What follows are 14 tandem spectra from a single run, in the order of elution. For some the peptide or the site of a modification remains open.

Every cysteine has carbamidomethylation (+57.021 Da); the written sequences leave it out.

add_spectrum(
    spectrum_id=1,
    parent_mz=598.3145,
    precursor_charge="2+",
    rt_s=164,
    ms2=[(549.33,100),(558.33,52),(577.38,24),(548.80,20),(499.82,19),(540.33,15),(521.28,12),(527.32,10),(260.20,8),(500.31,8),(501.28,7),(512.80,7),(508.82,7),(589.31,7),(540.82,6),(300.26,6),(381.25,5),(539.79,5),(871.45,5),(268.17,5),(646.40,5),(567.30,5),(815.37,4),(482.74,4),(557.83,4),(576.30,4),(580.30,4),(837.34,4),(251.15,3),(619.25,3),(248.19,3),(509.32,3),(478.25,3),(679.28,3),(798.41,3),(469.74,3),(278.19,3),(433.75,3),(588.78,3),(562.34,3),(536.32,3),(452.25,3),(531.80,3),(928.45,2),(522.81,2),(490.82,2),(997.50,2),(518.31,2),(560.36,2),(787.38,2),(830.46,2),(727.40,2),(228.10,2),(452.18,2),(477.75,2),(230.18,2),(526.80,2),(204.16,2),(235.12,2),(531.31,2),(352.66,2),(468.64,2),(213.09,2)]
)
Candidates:
* TTSR(+6.02)S(+79.97)PVLSR(+6.02) 0.35
* other 0.65
Labelled peaks: 251.15 is y2-NH3+, 268.17 is y2+, 381.25 is y3+, 452.25 is b4+, 521.28 is b5-H3PO4+, 549.33 is precursor-H3PO4++, 560.36 is y5-NH3+, 577.38 is y5+, 589.31 is precursor-H2O++, 619.25 is b5+, 646.40 is y6-H3PO4+, 787.38 is a7+, 815.37 is b7+, 928.45 is b8+

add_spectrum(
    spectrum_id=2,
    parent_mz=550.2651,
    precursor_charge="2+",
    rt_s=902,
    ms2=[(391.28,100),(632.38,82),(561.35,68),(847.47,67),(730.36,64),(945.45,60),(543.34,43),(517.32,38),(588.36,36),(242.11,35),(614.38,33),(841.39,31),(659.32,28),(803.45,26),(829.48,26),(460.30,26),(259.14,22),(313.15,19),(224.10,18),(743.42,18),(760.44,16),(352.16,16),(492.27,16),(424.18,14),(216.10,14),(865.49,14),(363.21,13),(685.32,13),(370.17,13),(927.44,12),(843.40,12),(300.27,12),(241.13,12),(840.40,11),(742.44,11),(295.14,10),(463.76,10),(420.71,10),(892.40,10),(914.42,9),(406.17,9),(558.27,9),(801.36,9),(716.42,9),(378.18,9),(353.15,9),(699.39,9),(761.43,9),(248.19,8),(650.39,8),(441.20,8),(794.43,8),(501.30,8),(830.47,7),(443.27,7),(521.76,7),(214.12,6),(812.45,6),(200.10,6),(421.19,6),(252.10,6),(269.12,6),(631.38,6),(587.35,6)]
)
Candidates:
* GPSQATS(+79.97)PIR(+6.02) 0.99
Labelled peaks: 200.10 is internal QA, 214.12 is a3+, 216.10 is internal SQ, 224.10 is b3-H2O+, 242.11 is b3+, 295.14 is internal PSQ-H2O, 313.15 is internal PSQ, 352.16 is b4-H2O+, 353.15 is b4-NH3+, 370.17 is b4+, 391.28 is y3+, 420.71 is y7-H2O++, 424.18 is b5-NH3+, 460.30 is y4-H3PO4+, 521.76 is y9++, 558.27 is y4+, 561.35 is y5-H3PO4+, 632.38 is y6-H3PO4+, 659.32 is y5+, 730.36 is y6+, 760.44 is y7-H3PO4+, 840.40 is y7-H2O+, 841.39 is y7-NH3+, 847.47 is y8-H3PO4+, 927.44 is y8-H2O+, 945.45 is y8+

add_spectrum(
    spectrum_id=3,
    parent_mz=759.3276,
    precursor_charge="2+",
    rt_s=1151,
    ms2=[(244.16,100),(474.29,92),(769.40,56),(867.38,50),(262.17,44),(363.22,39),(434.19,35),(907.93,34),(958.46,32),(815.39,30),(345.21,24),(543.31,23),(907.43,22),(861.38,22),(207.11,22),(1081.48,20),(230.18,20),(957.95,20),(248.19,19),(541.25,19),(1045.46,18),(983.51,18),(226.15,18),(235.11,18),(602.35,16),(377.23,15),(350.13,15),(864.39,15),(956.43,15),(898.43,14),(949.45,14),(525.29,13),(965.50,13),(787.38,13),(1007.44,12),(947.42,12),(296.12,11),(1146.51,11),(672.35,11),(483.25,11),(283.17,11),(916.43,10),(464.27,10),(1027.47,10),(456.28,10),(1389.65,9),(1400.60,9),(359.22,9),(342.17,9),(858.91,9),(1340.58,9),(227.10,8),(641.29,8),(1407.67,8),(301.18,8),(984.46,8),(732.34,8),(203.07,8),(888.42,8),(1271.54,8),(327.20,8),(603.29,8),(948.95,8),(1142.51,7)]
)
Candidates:
* YADSPGASS(+79.97)PEQPK(+4.03) 0.50
* YADSPGAS(+79.97)SPEQPK(+4.03) 0.25
* other 0.25
Positional isomers that this scan does not fully resolve.
Labelled peaks for the first candidate: 207.11 is a2+, 230.18 is y2-H2O+, 235.11 is b2+, 248.19 is y2+, 350.13 is b3+, 359.22 is y3-NH3+, 541.25 is y10++, 602.35 is y5+, 983.51 is y10-H3PO4+, 1081.48 is y10+

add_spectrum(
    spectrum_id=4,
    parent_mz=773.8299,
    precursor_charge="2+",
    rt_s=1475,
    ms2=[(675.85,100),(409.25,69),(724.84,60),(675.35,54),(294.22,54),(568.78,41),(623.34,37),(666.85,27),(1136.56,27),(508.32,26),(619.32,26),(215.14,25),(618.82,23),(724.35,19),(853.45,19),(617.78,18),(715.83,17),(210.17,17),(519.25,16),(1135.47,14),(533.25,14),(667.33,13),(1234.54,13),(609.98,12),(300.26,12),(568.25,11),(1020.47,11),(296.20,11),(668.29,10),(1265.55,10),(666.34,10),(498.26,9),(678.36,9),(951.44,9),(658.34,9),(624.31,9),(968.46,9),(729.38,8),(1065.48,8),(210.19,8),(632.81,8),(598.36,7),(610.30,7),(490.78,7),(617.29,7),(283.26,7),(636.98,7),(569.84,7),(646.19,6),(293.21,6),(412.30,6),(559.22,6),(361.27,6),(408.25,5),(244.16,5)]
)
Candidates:
* LTVS(+79.97)DGES(+79.97)GEEK(+4.03)K(+4.03) 0.99
Labelled peaks: 215.14 is b2+, 283.26 is y2+, 296.20 is b3-H2O+, 412.30 is y3+, 498.26 is b5-H3PO4+, 568.25 is y10-H3PO4++, 598.36 is y5+, 617.78 is y11-H3PO4++, 668.29 is y12-H3PO4++, 724.84 is precursor-H3PO4++, 853.45 is y8-H3PO4+, 1135.47 is y10-H3PO4+, 1234.54 is y11-H3PO4+

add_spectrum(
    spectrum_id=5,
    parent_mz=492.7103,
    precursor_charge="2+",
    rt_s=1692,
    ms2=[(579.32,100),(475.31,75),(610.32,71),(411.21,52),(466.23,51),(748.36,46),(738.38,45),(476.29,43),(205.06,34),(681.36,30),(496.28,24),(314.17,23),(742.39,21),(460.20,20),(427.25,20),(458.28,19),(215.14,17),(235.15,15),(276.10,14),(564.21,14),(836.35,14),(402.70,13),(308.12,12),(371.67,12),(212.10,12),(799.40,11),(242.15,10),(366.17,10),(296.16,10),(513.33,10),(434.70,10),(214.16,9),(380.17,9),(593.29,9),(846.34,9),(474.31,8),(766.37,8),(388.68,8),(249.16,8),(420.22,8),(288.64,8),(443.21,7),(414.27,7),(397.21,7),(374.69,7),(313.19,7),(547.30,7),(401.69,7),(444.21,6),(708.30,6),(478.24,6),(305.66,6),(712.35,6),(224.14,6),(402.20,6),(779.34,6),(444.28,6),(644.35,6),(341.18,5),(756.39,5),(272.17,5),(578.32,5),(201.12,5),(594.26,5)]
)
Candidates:
* SGYLS(+79.97)SER(+6.02) 0.95
* SGYLSS(+79.97)ER(+6.02) 0.05
Positional isomers that this scan does not fully resolve.
Labelled peaks for the first candidate: 308.12 is b3+, 397.21 is y3+, 466.23 is y4-H3PO4+, 564.21 is y4+, 579.32 is y5-H3PO4+, 742.39 is y6-H3PO4+, 799.40 is y7-H3PO4+

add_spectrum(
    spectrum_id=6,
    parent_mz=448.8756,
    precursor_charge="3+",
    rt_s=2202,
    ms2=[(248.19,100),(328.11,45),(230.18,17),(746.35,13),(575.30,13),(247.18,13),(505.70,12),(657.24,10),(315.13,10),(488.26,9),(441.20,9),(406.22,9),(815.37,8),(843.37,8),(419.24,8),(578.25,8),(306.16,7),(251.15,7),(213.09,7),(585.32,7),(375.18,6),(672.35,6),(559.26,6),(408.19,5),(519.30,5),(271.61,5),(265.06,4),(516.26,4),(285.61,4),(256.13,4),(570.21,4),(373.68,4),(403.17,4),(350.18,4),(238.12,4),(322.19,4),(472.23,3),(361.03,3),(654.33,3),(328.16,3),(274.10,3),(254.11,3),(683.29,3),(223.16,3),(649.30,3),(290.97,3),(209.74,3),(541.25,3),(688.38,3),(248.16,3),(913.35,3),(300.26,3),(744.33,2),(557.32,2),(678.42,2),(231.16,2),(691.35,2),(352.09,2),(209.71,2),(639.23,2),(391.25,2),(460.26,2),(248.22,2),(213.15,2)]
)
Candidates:
* S(+79.97)PSPAHLPDDPK(+4.03) 0.55
* other 0.45
Labelled peaks: 230.18 is y2-H2O+, 231.16 is y2-NH3+, 238.12 is internal SPA-H2O, 248.19 is y2+, 254.11 is b3-H3PO4+, 256.13 is internal SPA, 265.06 is b2+, 306.16 is internal PAH, 322.19 is internal AHL, 328.11 is internal PDD, 352.09 is b3+, 419.24 is internal PAHL, 441.20 is internal LPDD, 488.26 is y9-H2O++, 559.26 is b6-H3PO4+, 575.30 is y5+, 639.23 is b6-H2O+, 657.24 is b6+, 672.35 is b7-H3PO4+, 688.38 is y6+

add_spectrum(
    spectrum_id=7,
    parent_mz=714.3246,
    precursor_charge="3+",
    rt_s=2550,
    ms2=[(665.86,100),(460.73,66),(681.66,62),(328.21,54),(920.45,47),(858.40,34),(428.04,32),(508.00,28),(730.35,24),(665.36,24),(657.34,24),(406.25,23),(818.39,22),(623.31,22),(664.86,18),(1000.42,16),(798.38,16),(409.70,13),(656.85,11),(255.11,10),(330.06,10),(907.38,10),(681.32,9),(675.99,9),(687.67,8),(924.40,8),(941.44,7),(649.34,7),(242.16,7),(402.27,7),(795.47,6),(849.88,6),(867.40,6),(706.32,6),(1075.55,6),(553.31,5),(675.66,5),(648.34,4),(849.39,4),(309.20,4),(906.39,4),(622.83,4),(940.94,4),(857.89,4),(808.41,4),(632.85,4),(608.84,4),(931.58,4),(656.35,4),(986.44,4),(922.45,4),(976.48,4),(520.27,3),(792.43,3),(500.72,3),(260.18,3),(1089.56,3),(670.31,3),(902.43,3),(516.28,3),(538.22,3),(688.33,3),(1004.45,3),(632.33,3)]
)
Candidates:
* R(+6.02)PPEEDFR(+6.02)HS(+79.97)PEEDFR(+6.02) 0.99
Labelled peaks: 260.18 is b2+, 328.21 is y2+, 520.27 is b8++, 623.31 is b10-H3PO4++, 681.66 is precursor-H3PO4+++, 706.32 is y10++, 730.35 is b6+, 798.38 is y6+, 858.40 is b14-H3PO4++, 867.40 is y7-H3PO4+, 907.38 is b14++, 940.94 is y15-H3PO4++, 941.44 is y15-H3PO4++ isotope, 1004.45 is y8-H3PO4+

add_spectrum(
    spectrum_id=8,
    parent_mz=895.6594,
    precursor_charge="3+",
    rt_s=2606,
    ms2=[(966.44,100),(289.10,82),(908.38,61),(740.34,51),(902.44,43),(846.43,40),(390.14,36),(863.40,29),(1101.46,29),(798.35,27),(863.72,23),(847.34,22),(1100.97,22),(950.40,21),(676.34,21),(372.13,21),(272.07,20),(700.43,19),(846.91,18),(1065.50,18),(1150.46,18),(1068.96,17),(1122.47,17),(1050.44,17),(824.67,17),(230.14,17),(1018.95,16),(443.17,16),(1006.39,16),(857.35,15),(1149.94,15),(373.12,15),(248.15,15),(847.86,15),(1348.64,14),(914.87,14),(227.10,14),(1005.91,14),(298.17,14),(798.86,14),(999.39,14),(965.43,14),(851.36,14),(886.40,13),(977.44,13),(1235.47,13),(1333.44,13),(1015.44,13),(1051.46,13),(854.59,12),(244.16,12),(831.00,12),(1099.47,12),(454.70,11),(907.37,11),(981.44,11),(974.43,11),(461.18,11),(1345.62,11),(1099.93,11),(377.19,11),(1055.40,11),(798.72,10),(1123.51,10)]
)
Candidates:
* CQTAEADS(+79.97)ES(+79.97)DHEVPEPESEM(+15.99)K(+4.03) 0.90
Labelled peaks: 272.07 is b2-NH3+, 289.10 is b2+, 298.17 is y2+, 372.13 is b3-H2O+, 373.12 is b3-NH3+, 390.14 is b3+, 443.17 is b4-H2O+, 461.18 is b4+, 676.34 is y6-CH4SO+, 740.34 is y6+, 902.44 is y8-CH4SO+, 966.44 is y8+, 999.39 is y17-H3PO4++, 1065.50 is y9+, 1149.94 is y20-H3PO4++

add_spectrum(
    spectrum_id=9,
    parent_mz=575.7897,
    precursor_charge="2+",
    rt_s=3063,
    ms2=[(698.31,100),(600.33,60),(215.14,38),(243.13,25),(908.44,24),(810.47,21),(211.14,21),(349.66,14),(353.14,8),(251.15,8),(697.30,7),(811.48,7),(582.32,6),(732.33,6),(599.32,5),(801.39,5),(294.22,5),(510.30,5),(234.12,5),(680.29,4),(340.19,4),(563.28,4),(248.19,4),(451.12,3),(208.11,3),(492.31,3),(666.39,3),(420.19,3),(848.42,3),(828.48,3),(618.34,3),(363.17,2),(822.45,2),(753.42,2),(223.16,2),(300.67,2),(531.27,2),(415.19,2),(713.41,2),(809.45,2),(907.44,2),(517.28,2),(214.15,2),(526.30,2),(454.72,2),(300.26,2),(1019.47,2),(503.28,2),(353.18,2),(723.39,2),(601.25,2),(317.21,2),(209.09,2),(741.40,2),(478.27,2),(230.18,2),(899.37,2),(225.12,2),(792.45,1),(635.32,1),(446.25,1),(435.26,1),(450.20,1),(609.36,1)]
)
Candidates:
* IEPIPGES(+79.97)PK(+4.03) 0.99
Labelled peaks: 211.14 is internal PI, 215.14 is a2+, 225.12 is b2-H2O+, 230.18 is y2-H2O+, 243.13 is b2+, 248.19 is y2+, 300.67 is y6-H3PO4++, 317.21 is y3-H3PO4+, 340.19 is b3+, 349.66 is y6++, 415.19 is y3+, 435.26 is b4-H2O+, 446.25 is y4-H3PO4+, 451.12 is internal PGES(+79.97), 454.72 is y8++, 503.28 is y5-H3PO4+, 600.33 is y6-H3PO4+, 601.25 is y5+, 680.29 is y6-H2O+, 698.31 is y6+, 713.41 is y7-H3PO4+, 810.47 is y8-H3PO4+, 908.44 is y8+, 1019.47 is y9-H2O+

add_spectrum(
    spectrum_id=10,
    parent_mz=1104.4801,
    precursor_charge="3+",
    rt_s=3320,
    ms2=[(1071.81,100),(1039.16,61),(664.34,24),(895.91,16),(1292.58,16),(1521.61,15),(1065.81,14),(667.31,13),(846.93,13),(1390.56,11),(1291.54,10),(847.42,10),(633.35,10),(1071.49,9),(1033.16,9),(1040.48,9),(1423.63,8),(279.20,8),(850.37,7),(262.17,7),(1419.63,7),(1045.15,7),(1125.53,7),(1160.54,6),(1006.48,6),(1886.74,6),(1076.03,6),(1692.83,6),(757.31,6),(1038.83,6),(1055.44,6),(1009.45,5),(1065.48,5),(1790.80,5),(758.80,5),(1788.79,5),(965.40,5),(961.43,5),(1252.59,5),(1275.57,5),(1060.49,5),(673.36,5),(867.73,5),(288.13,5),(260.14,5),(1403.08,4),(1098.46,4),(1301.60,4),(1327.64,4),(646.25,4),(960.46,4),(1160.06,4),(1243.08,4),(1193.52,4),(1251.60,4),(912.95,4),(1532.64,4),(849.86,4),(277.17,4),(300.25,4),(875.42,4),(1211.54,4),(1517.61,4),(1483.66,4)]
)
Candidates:
* R(+6.02)NTSSDNS(+79.97)DVEVMPAQS(+79.97)PR(+6.02)EDEESSIQK(+4.03) 0.85
* other 0.15
Labelled peaks: 262.17 is y2-NH3+, 277.17 is b2+, 279.20 is y2+, 646.25 is b11++, 664.34 is y11++, 667.31 is b6+, 846.93 is y15-H3PO4++, 850.37 is b8-H3PO4+, 895.91 is y15++, 961.43 is y16++, 965.40 is b9-H3PO4+, 1071.81 is precursor-H3PO4+++, 1076.03 is y19-H3PO4++, 1098.46 is precursor-H2O+++, 1193.52 is b11-H3PO4+, 1292.58 is b12-H3PO4+, 1390.56 is b12+, 1423.63 is b13-H3PO4+, 1521.61 is b13+, 1692.83 is y15-H3PO4+

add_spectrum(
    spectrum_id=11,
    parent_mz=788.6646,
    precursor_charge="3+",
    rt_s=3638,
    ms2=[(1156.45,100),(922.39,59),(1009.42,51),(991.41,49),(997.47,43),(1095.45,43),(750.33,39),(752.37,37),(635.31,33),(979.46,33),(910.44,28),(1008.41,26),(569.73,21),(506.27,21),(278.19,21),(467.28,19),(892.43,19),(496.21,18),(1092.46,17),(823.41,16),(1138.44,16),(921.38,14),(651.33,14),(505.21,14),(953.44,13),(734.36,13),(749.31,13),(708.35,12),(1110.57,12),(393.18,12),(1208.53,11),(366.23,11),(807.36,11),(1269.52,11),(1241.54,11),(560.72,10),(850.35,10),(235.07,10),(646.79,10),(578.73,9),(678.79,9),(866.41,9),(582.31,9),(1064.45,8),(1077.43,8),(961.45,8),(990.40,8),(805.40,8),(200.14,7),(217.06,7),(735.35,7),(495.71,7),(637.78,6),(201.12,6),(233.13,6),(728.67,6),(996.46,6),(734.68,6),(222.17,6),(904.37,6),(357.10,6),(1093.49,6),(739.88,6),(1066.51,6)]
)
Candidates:
* R(+6.02)DDIEDGDSM(+15.99)ISSATS(+79.97)DTGSAK(+4.03) 0.98
Labelled peaks: 201.12 is internal IS, 217.06 is internal SM(+15.99)-H2O, 222.17 is y2+, 235.07 is internal SM(+15.99), 366.23 is y4+, 393.18 is b3+, 467.28 is y5+, 495.71 is y10-H2O++, 496.21 is b9-H2O++, 505.21 is b9++, 506.27 is b4+, 569.73 is b10-H2O++, 578.73 is b10++, 582.31 is y6+, 635.31 is b5+, 651.33 is y7-H3PO4+, 678.79 is b12++, 749.31 is y7+, 750.33 is b6+, 752.37 is y8-H3PO4+, 807.36 is b7+, 823.41 is y9-H3PO4+, 850.35 is y8+, 904.37 is b8-H2O+, 910.44 is y10-H3PO4+, 921.38 is y9+, 922.39 is b8+, 990.40 is y10-H2O+, 991.41 is b9-H2O+, 997.47 is y11-H3PO4+, 1008.41 is y10+, 1009.42 is b9+, 1077.43 is y11-H2O+, 1095.45 is y11+, 1110.57 is y12-H3PO4+, 1138.44 is b10-H2O+, 1156.45 is b10+, 1208.53 is y12+, 1241.54 is a11+, 1269.52 is b11+

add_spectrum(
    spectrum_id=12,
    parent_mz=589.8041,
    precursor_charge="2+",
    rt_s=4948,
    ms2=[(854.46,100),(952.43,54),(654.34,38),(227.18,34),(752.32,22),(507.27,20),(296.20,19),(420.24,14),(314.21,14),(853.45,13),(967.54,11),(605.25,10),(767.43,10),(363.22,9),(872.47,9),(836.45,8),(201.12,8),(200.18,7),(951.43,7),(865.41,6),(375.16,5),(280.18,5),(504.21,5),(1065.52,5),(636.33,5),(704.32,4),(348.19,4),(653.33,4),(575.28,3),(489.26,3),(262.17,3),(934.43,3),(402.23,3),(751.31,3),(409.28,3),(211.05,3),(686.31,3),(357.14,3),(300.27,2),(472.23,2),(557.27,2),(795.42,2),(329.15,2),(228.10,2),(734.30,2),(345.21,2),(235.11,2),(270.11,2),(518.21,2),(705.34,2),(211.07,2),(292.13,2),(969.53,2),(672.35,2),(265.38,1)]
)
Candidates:
* IISIFSGT(+79.97)EK(+4.03) 0.98
Labelled peaks: 201.12 is internal IS, 227.18 is b2+, 235.11 is internal FS, 262.17 is y2-H2O+, 280.18 is y2+, 292.13 is internal FSG, 296.20 is b3-H2O+, 314.21 is b3+, 348.19 is internal SIF, 363.22 is y3-H3PO4+, 409.28 is b4-H2O+, 420.24 is y4-H3PO4+, 507.27 is y5-H3PO4+, 518.21 is y4+, 605.25 is y5+, 654.34 is y6-H3PO4+, 734.30 is y6-H2O+, 752.32 is y6+, 767.43 is y7-H3PO4+, 854.46 is y8-H3PO4+, 865.41 is y7+, 934.43 is y8-H2O+, 952.43 is y8+, 967.54 is y9-H3PO4+, 1065.52 is y9+

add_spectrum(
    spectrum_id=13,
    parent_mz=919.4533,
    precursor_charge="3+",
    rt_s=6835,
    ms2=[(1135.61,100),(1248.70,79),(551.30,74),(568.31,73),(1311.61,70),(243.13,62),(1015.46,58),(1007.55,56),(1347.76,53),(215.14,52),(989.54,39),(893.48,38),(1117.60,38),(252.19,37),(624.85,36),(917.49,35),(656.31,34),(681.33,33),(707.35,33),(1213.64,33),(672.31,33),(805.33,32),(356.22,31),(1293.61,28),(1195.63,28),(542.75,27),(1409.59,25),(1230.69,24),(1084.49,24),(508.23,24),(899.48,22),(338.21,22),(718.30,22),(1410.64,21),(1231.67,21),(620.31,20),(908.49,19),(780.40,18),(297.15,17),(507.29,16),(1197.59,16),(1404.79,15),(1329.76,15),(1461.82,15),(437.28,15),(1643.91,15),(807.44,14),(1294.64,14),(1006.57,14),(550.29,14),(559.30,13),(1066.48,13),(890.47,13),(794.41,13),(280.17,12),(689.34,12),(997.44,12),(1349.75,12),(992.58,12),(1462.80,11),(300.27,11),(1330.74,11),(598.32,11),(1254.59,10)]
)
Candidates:
* ELLVSQHTVQLVGGLS(+79.97)PLSS(+79.97)PSDTK(+4.03) 0.98
Labelled peaks: 215.14 is a2+, 243.13 is b2+, 252.19 is y2+, 338.21 is b3-H2O+, 356.22 is b3+, 437.28 is b4-H2O+, 508.23 is y9++, 542.75 is y10-H3PO4++, 551.30 is y5+, 559.30 is b10-H2O++, 568.31 is b10++, 620.31 is y6-H3PO4+, 624.85 is b11++, 656.31 is y13-H3PO4++, 707.35 is y7-H3PO4+, 718.30 is y6+, 805.33 is y7+, 807.44 is b7+, 890.47 is b8-H2O+, 908.49 is b8+, 917.49 is y9-H3PO4+, 989.54 is b9-H2O+, 1007.55 is b9+, 1015.46 is y9+, 1084.49 is y10-H3PO4+, 1117.60 is b10-H2O+, 1135.61 is b10+, 1230.69 is b11-H2O+, 1231.67 is b11-NH3+, 1248.70 is b11+, 1254.59 is y12-H3PO4+, 1311.61 is y13-H3PO4+, 1329.76 is b12-H2O+, 1330.74 is b12-NH3+, 1347.76 is b12+, 1404.79 is b13+, 1409.59 is y13+, 1461.82 is b14+, 1643.91 is b16-H3PO4+

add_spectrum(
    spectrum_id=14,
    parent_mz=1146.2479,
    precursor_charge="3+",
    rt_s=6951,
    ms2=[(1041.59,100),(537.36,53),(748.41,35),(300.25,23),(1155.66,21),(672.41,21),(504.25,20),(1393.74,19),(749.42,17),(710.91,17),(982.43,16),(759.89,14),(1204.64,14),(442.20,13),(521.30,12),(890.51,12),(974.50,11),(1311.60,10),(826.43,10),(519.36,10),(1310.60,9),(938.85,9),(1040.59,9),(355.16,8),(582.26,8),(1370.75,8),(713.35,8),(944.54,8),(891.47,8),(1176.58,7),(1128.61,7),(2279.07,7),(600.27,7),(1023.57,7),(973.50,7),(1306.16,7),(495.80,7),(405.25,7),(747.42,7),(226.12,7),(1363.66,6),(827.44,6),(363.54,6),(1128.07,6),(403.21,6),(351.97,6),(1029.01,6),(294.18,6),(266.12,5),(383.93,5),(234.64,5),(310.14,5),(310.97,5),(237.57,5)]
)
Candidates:
* SPQESALLFIPVHS(+79.97)PSTEGPQLPPVPAATQEK(+4.03) 0.65
* SPQESALLFIPVHSPS(+79.97)TEGPQLPPVPAATQEK(+4.03) 0.15
* SPQESALLFIPVHSPST(+79.97)EGPQLPPVPAATQEK(+4.03) 0.10
Positional isomers that this scan does not fully resolve.
Labelled peaks for the first candidate: 294.18 is internal PPV, 355.16 is internal PQE, 442.20 is b4+, 521.30 is y10++, 582.26 is b6-H2O+, 600.27 is b6+, 713.35 is b7+, 748.41 is y7+, 826.43 is b8+, 944.54 is y9+, 973.50 is b9+, 1023.57 is y10-H2O+, 1029.01 is b20-H3PO4++, 1041.59 is y10+, 1306.16 is y24++

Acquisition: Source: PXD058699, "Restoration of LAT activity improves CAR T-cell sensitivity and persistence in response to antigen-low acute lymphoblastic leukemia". Organism of origin: Homo sapiens. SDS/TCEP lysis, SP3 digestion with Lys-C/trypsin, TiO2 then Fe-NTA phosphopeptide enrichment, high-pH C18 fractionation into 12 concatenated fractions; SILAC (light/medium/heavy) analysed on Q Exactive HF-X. The sample: strain: Jurkat (CD22BBz CAR clone) co-incubated with NALM6; material: cells; time: 15 min co-incubation; extract: phosphopeptides (TiO2 and Fe-NTA enrichment); fraction: high pH fraction 5. Proteolysis: trypsin. Instrument and fragmentation method: Q Exactive HF-X, HCD.